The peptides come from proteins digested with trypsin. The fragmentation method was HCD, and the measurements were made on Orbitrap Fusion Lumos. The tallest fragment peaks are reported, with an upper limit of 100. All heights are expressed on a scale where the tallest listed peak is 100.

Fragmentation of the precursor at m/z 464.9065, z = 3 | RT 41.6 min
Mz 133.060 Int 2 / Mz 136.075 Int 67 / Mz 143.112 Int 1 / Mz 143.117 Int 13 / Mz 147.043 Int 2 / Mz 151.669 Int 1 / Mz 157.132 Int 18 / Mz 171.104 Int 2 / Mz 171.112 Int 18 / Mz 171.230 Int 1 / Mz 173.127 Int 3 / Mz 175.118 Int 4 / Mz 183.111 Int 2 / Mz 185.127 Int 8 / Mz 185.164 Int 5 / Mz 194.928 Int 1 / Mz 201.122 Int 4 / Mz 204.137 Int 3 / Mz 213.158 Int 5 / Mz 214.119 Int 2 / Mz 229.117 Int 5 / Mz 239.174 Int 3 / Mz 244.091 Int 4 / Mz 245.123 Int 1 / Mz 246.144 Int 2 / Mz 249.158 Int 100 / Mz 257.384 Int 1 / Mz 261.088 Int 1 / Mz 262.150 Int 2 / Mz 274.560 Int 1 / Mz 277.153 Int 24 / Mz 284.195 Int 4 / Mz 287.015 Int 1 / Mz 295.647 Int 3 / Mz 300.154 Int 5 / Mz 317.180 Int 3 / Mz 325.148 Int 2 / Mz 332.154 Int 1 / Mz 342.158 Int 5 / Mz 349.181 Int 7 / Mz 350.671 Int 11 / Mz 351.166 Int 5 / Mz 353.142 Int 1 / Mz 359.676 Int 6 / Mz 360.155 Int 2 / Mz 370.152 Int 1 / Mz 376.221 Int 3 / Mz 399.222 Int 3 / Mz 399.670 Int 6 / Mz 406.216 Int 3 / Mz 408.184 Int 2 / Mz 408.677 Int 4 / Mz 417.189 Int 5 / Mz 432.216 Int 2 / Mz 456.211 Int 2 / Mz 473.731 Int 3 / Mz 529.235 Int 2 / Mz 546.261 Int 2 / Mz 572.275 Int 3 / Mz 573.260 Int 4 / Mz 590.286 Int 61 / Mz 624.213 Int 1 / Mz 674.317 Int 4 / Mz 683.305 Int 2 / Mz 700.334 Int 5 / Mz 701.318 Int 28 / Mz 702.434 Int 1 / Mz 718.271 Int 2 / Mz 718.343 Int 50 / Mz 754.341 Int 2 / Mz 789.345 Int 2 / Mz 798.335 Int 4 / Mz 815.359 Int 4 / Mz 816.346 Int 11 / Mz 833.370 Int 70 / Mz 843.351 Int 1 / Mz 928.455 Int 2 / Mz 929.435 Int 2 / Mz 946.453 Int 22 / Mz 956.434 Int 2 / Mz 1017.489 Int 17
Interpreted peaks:
175.118	y1 +R
262.150	y2 +S
349.181	y3 +S
432.216	y4 +T[Dehydrated]
590.286	y6 +GT
295.647	y6++
718.343	y7 +Q
359.676	y7++
833.370	y8 +D
417.189	y8++
946.453	y9 +L
473.731	y9++
1017.489	y10 +A
277.153	b2 +YI
376.221	b3 +V
245.123	y2-NH3
332.154	y3-NH3
572.275	y6-H2O
573.260	y6-NH3
700.334	y7-H2O
701.318	y7-NH3
350.671	y7-H2O++
351.166	y7-NH3++
815.359	y8-H2O
816.346	y8-NH3
408.184	y8-H2O++
408.677	y8-NH3++
929.435	y9-NH3
249.158	a2
143.117	internal-VA-CO
157.132	internal-AL-CO
171.112	internal-VA
185.127	internal-AL
185.164	internal-IV-CO
201.122	internal-LD-CO
213.158	internal-IV
229.117	internal-LD
244.091	internal-DQ
284.195	internal-IVA
300.154	internal-ALD
399.222	internal-VALD
136.075	imm. Y
Peptide: YIVALDQGTT[Dehydrated]SSR 60% / YIVALDQGT[Dehydrated]TSSR 25%
Too few site-determining ions to place the modification firmly.